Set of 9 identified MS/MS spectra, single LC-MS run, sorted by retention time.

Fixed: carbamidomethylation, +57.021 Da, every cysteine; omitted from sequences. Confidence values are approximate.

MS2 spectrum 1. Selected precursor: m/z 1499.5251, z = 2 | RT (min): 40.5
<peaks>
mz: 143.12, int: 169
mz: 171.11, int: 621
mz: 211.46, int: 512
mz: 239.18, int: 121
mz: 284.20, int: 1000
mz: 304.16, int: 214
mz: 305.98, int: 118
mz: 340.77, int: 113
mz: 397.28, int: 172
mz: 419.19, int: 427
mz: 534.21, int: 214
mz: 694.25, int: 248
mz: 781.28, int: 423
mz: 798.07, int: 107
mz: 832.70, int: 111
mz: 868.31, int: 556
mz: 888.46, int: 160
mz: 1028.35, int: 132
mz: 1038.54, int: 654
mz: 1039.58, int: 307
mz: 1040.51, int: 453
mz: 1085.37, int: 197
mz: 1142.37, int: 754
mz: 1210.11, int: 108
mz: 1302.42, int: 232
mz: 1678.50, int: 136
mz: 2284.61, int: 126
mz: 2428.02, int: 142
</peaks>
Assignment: AVILSSEDDCDDDCTCGGCSSCDDRE, secure
Formula: C109H172N34O55S5; Monoisotopic mass: 2997.0311 Da; Explained intensity: 64%; Bonds covered: 14 of 25; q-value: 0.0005; Measured neutral mass: 2997.036 Da
Fragment ions: 143.12 (a2) | 171.11 (b2) | 284.20 (b3) | 304.16 (y2) | 397.28 (b4) | 419.19 (y3) | 534.21 (y4) | 694.25 (y5) | 781.28 (y6) | 868.31 (y7) | 1028.35 (y8) | 1085.37 (y9) | 1142.37 (y10) | 1302.42 (y11) | 1678.50 (y14)

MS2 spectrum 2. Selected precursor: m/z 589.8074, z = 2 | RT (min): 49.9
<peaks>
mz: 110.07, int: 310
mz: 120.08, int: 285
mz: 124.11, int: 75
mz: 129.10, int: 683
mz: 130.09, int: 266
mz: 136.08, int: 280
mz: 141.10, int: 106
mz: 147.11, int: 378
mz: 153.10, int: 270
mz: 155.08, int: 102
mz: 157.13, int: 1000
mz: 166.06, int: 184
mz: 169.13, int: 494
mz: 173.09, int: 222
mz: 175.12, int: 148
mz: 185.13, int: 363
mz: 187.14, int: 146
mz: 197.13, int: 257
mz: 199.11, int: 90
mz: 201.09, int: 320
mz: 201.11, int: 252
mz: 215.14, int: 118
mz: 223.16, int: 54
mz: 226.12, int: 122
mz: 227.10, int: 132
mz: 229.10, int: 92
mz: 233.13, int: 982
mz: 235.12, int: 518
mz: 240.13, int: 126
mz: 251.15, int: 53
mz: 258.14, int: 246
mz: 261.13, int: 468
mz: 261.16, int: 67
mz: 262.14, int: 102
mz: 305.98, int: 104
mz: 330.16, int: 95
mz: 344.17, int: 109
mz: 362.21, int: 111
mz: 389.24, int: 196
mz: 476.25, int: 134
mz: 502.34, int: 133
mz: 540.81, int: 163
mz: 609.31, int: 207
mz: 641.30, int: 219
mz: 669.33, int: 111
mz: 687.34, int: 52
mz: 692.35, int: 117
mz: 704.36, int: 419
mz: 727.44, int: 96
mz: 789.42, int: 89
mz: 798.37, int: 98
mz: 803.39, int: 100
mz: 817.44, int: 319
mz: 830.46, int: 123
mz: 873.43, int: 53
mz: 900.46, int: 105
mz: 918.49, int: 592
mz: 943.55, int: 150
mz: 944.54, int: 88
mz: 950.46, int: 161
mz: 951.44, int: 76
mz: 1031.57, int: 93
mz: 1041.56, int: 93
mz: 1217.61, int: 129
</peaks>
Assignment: M[+15.9949]LTIDLNSQK, secure
Formula: C49H87N13O18S; Monoisotopic mass: 1177.6013 Da; Explained intensity: 38%; Bonds covered: 7 of 9; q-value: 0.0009; Measured neutral mass: 1177.600 Da
Fragment ions: 129.10 (y1-18) | 130.09 (y1-17) | 147.11 (y1) | 197.13 (b2-64) | 233.13 (a2) | 258.14 (y2-17) | 261.13 (b2) | 330.16 (TID internal) | 344.17 (b3-18) | 362.21 (y3) | 476.25 (y4) | 687.34 (y6-17) | 704.36 (y6) | 817.44 (y7) | 918.49 (y8) | 1031.57 (y9)

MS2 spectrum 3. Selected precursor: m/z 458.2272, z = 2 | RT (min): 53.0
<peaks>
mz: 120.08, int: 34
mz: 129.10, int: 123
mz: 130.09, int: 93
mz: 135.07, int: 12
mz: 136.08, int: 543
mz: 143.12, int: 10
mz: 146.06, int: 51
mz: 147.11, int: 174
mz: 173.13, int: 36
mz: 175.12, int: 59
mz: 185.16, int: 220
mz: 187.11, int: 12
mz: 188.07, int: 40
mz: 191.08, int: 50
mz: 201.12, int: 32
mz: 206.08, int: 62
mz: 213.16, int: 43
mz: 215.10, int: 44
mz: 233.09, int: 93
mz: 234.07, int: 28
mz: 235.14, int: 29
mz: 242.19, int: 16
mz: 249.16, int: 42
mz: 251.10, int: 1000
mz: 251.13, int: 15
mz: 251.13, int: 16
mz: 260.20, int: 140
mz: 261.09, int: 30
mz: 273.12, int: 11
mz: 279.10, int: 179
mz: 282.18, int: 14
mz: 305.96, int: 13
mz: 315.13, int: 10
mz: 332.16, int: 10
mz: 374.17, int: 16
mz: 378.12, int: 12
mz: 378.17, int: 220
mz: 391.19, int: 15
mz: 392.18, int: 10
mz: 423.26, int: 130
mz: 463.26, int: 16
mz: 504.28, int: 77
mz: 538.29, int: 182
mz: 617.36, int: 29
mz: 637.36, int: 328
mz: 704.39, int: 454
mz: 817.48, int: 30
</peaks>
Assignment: DYVDYLK, secure
Formula: C43H62N8O14; Monoisotopic mass: 914.4385 Da; Explained intensity: 67%; Bonds covered: 5 of 6; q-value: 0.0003; Measured neutral mass: 914.440 Da
Fragment ions: 129.10 (y1-18) | 130.09 (y1-17) | 136.08 (Y immonium) | 147.11 (y1) | 187.11 (VD-28 internal) | 215.10 (VD internal) | 242.19 (y2-18) | 251.10 (a2) | 260.20 (y2) | 261.09 (b2-18) | 279.10 (b2) | 378.17 (b3) | 392.18 (DYL internal) | 423.26 (y3) | 538.29 (y4) | 637.36 (y5)

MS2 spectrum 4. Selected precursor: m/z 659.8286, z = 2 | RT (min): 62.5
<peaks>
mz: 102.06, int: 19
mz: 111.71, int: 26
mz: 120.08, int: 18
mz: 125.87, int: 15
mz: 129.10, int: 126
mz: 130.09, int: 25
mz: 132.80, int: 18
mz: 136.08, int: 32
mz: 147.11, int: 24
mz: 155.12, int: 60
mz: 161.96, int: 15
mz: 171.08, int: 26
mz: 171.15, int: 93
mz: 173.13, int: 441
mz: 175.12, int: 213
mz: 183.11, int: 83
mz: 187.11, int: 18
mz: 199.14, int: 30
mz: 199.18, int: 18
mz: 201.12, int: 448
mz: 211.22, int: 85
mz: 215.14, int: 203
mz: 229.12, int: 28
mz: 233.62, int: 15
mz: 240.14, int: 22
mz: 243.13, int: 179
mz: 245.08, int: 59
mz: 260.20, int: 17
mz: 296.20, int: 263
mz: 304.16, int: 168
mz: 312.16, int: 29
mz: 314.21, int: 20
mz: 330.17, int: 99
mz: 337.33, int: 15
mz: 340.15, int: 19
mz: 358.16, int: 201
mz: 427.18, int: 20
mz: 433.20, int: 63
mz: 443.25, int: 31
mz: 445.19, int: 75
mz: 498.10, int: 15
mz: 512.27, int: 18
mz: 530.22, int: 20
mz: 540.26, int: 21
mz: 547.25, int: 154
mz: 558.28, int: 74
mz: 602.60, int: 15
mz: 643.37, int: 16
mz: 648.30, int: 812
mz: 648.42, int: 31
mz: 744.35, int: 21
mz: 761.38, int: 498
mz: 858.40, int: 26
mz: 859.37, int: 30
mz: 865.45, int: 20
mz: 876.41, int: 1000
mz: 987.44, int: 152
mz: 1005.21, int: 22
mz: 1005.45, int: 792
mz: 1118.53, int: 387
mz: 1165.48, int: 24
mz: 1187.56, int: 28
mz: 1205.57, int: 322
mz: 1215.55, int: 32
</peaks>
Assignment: LSLEDITNEER, secure
Formula: C54H91N15O23; Monoisotopic mass: 1317.6412 Da; Explained intensity: 88%; Bonds covered: 10 of 10; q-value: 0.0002; Measured neutral mass: 1317.643 Da
Fragment ions: 102.06 (E immonium) | 173.13 (a2) | 175.12 (y1) | 183.11 (b2-18) | 201.12 (b2) | 215.14 (IT internal) | 229.12 (DI internal) | 243.13 (LE internal) | 245.08 (ED internal) | 296.20 (b3-18) | 304.16 (y2) | 312.16 (SLE-18 internal) | 314.21 (b3) | 330.17 (SLE internal) | 340.15 (LED-18 internal) | 358.16 (LED internal) | 433.20 (y3) | 443.25 (b4) | 445.19 (SLED internal) | 530.22 (y4-17) | 547.25 (y4) | 558.28 (b5) | 648.30 (y5) | 744.35 (y6-17) | 761.38 (y6) | 858.40 (y7-18) | 859.37 (y7-17) | 876.41 (y7) | 987.44 (y8-18) | 1005.45 (y8) | 1118.53 (y9) | 1187.56 (y10-18) | 1205.57 (y10)

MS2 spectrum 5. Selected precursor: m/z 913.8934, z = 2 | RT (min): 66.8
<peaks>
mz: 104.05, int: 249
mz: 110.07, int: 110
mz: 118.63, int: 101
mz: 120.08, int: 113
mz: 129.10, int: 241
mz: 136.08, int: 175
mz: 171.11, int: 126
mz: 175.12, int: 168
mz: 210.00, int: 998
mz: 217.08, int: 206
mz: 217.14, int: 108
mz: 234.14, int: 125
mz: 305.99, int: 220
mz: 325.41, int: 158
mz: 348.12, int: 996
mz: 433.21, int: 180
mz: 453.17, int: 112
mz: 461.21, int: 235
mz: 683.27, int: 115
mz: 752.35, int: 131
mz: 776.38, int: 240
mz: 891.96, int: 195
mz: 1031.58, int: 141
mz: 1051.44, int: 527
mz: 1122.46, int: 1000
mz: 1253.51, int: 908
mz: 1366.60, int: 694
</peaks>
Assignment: TDMIIMACDQCAIER, probable
Formula: C72H123N21O26S4; Monoisotopic mass: 1825.7831 Da; Explained intensity: 63%; Bonds covered: 8 of 14; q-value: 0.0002; Measured neutral mass: 1825.772 Da
Fragment ions: 104.05 (M immonium) | 175.12 (y1) | 217.08 (b2) | 348.12 (b3) | 433.21 (a4) | 461.21 (b4) | 776.38 (b7) | 1051.44 (b9) | 1122.46 (y9) | 1253.51 (y10) | 1366.60 (y11)

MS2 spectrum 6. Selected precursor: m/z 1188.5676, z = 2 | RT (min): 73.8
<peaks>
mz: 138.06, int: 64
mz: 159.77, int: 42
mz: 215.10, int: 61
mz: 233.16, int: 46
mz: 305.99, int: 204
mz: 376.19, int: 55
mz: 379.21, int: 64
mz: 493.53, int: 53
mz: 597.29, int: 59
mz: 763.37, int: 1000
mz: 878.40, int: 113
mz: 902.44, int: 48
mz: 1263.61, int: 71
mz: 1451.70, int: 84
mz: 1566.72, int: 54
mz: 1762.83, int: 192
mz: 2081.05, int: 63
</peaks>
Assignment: VDLTANPVDSTGTNLDPSAEGFR, probable
Formula: C100H158N28O39; Monoisotopic mass: 2375.1241 Da; Explained intensity: 75%; Bonds covered: 8 of 22; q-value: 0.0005; Measured neutral mass: 2375.121 Da
Fragment ions: 215.10 (b2) | 379.21 (y3) | 597.29 (b6-17) | 763.37 (y7) | 878.40 (y8) | 1263.61 (y12) | 1451.70 (y14) | 1566.72 (y15) | 1762.83 (y17)

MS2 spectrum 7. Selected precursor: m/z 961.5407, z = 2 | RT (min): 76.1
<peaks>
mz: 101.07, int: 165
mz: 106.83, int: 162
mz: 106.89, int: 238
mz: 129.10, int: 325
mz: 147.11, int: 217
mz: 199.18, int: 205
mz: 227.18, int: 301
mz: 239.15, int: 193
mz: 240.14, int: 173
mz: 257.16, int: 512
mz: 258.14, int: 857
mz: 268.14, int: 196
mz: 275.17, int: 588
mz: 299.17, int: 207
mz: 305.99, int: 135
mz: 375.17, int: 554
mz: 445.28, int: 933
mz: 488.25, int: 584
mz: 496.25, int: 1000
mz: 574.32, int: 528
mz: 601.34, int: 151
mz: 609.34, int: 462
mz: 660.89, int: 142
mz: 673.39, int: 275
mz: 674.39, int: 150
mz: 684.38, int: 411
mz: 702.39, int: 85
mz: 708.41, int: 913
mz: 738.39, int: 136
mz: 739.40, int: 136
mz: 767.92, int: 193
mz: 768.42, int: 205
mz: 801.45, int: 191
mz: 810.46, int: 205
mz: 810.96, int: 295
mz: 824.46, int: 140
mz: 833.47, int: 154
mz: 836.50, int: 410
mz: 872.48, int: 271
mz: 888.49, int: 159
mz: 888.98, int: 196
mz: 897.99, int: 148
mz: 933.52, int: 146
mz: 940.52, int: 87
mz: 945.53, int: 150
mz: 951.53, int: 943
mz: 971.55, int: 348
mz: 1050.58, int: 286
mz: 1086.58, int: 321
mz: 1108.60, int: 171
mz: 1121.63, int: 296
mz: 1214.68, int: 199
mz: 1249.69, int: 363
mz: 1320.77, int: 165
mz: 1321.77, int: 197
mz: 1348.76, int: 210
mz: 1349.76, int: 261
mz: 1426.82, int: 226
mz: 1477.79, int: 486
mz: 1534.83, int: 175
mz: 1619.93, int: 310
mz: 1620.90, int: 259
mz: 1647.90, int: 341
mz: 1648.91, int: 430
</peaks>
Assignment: [-17.0265]-QRLDIVKDVAQVEGIQK, secure
Formula: C84H144N24O27; Monoisotopic mass: 1921.0633 Da; Explained intensity: 72%; Bonds covered: 14 of 16; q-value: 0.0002; Measured neutral mass: 1921.067 Da
Fragment ions: 101.07 (Q immonium) | 129.10 (y1-18) | 147.11 (y1) | 257.16 (y2-18) | 258.14 (y2-17) | 268.14 (b2) | 275.17 (y2) | 299.17 (VAQ internal) | 445.28 (y4) | 496.25 (b4) | 574.32 (y5) | 609.34 (b5) | 673.39 (y6) | 708.41 (b6) | 739.40 (b13^2) | 767.92 (b14^2) | 768.42 (b14^2 iso1) | 801.45 (y7) | 824.46 (b15^2) | 836.50 (b7) | 872.48 (y8) | 888.49 (b16^2) | 933.52 (b8-18) | 951.53 (b8) | 971.55 (y9) | 1050.58 (b9) | 1086.58 (y10) | 1121.63 (b10) | 1214.68 (y11) | 1249.69 (b11) | 1320.77 (a12) | 1321.77 (a12 iso1) | 1348.76 (b12) | 1349.76 (b12 iso1) | 1426.82 (y13) | 1477.79 (b13) | 1534.83 (b14) | 1647.90 (b15) | 1648.91 (b15 iso1)

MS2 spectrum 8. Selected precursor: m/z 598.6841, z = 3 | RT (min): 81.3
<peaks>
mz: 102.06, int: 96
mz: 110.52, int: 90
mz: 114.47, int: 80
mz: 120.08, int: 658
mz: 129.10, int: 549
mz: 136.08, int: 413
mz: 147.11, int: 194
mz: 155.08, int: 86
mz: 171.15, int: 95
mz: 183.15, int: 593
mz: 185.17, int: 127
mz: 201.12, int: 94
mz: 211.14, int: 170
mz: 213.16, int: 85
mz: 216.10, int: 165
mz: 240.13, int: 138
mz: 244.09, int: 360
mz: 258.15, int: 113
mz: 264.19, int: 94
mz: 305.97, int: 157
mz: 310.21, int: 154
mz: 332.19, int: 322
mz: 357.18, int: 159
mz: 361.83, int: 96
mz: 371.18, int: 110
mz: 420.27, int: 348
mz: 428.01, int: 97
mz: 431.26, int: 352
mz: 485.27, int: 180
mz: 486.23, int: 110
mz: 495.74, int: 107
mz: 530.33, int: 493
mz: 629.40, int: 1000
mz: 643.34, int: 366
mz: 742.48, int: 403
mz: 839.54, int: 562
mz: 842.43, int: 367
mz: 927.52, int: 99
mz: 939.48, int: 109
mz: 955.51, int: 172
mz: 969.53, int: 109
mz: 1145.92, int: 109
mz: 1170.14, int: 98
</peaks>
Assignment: NEIEKLDIPIVVVGQK, secure
Formula: C81H140N20O25; Monoisotopic mass: 1793.0299 Da; Explained intensity: 68%; Bonds covered: 11 of 15; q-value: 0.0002; Measured neutral mass: 1793.030 Da
Fragment ions: 102.06 (E immonium) | 129.10 (y1-18) | 147.11 (y1) | 183.15 (IP-28 internal) | 185.17 (IV-28 internal) | 211.14 (IP internal) | 213.16 (IV internal) | 216.10 (a2) | 244.09 (b2) | 258.15 (y2-17) | 310.21 (PIV internal) | 332.19 (y3) | 357.18 (b3) | 420.27 (y8^2) | 431.26 (y4) | 486.23 (b4) | 530.33 (y5) | 629.40 (y6) | 742.48 (y7) | 839.54 (y8) | 842.43 (b7) | 927.52 (a8) | 955.51 (b8)

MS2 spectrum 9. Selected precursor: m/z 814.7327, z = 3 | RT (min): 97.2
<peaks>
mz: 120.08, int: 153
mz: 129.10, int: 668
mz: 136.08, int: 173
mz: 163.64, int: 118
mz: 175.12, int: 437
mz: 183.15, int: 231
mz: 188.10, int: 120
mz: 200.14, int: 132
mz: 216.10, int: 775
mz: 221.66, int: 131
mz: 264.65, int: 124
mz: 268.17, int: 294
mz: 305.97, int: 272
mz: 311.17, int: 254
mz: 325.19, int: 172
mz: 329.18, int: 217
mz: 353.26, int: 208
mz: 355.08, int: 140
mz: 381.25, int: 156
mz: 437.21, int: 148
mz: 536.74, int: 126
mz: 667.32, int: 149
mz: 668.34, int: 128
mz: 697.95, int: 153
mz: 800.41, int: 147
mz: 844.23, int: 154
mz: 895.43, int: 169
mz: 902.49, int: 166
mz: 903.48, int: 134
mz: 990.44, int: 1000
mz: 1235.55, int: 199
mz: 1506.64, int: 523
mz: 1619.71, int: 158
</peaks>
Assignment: NTLNPIGIIGVDNMPHGFDFDR, probable
Formula: C108H164N30O33S; Monoisotopic mass: 2441.1798 Da; Explained intensity: 59%; Bonds covered: 9 of 21; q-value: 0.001; Measured neutral mass: 2441.176 Da
Fragment ions: 120.08 (F immonium) | 175.12 (y1) | 188.10 (a2) | 216.10 (b2) | 268.17 (PIG internal) | 311.17 (b3-18) | 325.19 (LNP internal) | 329.18 (b3) | 381.25 (PIGI internal) | 437.21 (y3) | 895.43 (y16^2) | 990.44 (y8) | 1235.55 (y10) | 1506.64 (y13) | 1619.71 (y14)

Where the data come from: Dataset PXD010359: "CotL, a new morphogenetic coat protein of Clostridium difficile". The sample was prepared from Clostridioides difficile 630. Conditions of this sample: strain: 630; material: spores; extract: total spore proteins, urea 8 M. Protease: trypsin. Fragmentation was carried out by HCD, with Q Exactive HF as the instrument.